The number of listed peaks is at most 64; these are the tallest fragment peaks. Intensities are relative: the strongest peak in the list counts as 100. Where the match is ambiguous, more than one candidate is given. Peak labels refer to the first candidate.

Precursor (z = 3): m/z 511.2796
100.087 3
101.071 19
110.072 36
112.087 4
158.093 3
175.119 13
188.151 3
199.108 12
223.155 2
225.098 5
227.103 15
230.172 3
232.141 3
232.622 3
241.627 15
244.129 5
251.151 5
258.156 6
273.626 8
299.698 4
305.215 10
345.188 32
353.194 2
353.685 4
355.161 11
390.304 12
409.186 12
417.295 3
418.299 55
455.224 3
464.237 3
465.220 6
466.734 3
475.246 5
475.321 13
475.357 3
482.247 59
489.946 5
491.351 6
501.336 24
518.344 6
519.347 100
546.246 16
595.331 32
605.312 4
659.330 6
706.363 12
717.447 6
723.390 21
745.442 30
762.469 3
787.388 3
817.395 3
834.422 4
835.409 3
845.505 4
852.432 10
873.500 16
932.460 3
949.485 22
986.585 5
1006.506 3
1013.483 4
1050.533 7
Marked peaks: imm(Q) at 101.071, imm(H) at 110.072, imm(R-NH3) at 112.087, y1-NH3 at 158.093, y1 at 175.119, TP internal at 199.108, LH-CO internal at 223.155, HS internal at 225.098, PE internal at 227.103, y4-CH4SO++ at 241.627, LH internal at 251.151, y2-CH4SO at 258.156, y4++ at 273.626, tag ion at 305.215, y3-CH4SO at 345.188, PEQ internal at 355.161, a1 at 390.304, y3 at 409.186, b1 at 418.299, y4-CH4SO at 482.247, precursor-CH4SO+++ at 489.946, a2 at 491.351, b2-H2O at 501.336, b2 at 519.347, y4 at 546.246, y5-CH4SO at 595.331, y5 at 659.330, a4 at 717.447, y6-CH4SO at 723.390, b4 at 745.442, y6 at 787.388, a5 at 845.505, y7-CH4SO at 852.432, b5 at 873.500, y8-CH4SO at 949.485, b6 at 986.585, y8 at 1013.483, y9-CH4SO at 1050.533
Ranked matches:
- [TMTpro]-LTPEQLHSM[Oxidation]R (secure)
Modifications: a TMTpro tag on the N-terminus and oxidation on M9
Precursor mass error: +1.3 ppm
Protein: Cytochrome c oxidase assembly factor 3 homolog, mitochondrial (COA3, Q9Y2R0)
Neutral mass: 1530.817 Da

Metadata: Experimental condition: organism: Homo sapiens; influenza A virus; strain: A549; material: cells; fraction: F14. The proteins were cleaved with trypsin. Method used for fragmentation: HCD.